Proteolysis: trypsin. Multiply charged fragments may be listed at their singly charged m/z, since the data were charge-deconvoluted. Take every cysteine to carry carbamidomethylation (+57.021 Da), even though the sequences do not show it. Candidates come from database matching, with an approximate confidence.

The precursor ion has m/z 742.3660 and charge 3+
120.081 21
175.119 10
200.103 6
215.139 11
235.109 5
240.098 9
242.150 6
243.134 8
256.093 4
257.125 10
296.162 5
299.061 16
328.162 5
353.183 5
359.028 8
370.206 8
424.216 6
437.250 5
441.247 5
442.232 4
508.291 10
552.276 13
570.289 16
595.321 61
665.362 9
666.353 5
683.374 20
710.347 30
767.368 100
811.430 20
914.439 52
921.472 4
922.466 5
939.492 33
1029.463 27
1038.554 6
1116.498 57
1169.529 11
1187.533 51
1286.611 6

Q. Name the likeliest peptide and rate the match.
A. ELAQQIQQVASDFGN[Deamidated]SAYVR - 99%

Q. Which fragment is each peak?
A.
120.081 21 immonium F
175.119 10 y1
200.103 6 AQ internal
215.139 11 a2
235.109 5 AY internal
240.098 9 n/a
242.150 6 QI internal
243.134 8 b2
256.093 4 n/a
257.125 10 QQ internal
296.162 5 b3-H2O
299.061 16 n/a
328.162 5 AQQ internal
353.183 5 n/a
359.028 8 n/a
370.206 8 QQI internal
424.216 6 b4-H2O
437.250 5 y3
441.247 5 LAQQ internal
442.232 4 b4
508.291 10 y4
552.276 13 b5-H2O
570.289 16 b5
595.321 61 y5
665.362 9 b6-H2O
666.353 5 b6-NH3
683.374 20 b6
710.347 30 y6
767.368 100 y7
811.430 20 b7
914.439 52 y8
921.472 4 b8-H2O
922.466 5 b8-NH3
939.492 33 b8
1029.463 27 y9
1038.554 6 b9
1116.498 57 y10
1169.529 11 y11-H2O
1187.533 51 y11
1286.611 6 y12

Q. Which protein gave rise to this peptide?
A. RNA helicase (SFRICE_022835, A0A2H1WYV6, Spodoptera frugiperda), residues 213 to 232 (shared; other genes: 3).

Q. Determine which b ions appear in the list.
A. b2, b4, b5, b6, b7, b8 and b9.

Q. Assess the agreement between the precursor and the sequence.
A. m/z calculated: 742.3660. Resulting error: +0.1 ppm.